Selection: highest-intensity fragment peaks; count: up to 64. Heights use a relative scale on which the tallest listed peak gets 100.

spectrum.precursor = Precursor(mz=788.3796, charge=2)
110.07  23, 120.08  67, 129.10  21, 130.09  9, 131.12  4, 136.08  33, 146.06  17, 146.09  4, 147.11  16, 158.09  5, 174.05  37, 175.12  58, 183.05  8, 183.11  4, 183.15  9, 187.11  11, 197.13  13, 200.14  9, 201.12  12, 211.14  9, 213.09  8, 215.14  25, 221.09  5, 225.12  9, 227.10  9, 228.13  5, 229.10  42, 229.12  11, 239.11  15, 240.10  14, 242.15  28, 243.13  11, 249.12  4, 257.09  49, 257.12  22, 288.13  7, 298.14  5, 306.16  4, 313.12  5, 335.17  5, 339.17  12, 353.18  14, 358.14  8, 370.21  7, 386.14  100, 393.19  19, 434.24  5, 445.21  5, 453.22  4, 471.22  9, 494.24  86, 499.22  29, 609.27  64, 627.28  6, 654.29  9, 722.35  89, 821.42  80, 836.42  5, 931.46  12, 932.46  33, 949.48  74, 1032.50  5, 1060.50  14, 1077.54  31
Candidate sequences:
#1 C(+39.99)LELQQVIDTSMR [favoured, 75%]
Observed mass: 1574.745 Da
Ions assigned:
* 158.09 = y1-NH3+
* 175.12 = y1+
* 200.14 = int QV-CO
* 201.12 = int ID-CO
* 215.14 = int LE-CO
* 225.12 = int LE-H2O
* 228.13 = int QV
* 229.10 = a2+
* 229.12 = int ID
* 242.15 = int LQ
* 243.13 = int LE
* 257.09 = b2+
* 257.12 = int QQ
* 306.16 = y2+
* 358.14 = a3+
* 370.21 = int LQQ
* 386.14 = b3+
* 393.19 = y3+
* 471.22 = a4+
* 494.24 = y4+
* 499.22 = b4+
* 609.27 = y5+
* 627.28 = b5+
* 722.35 = y6+
* 821.42 = y7+
* 931.46 = y8-H2O+
* 932.46 = y8-NH3+
* 949.48 = y8+
* 1060.50 = y9-NH3+
* 1077.54 = y9+

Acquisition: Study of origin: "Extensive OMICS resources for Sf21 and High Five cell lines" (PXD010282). The study covers Spodoptera frugiperda and Trichoplusia ni. Experimental condition: strain: Sf21; material: cells; extract: tryptic peptides, high pH reversed-phase prefractionated; method: MaxQuant Andromeda peak list, HCD FTMS. The proteins underwent trypsin digestion. Peaks come from MaxQuant's processed lists, in which most multiply charged fragments are given as 1+.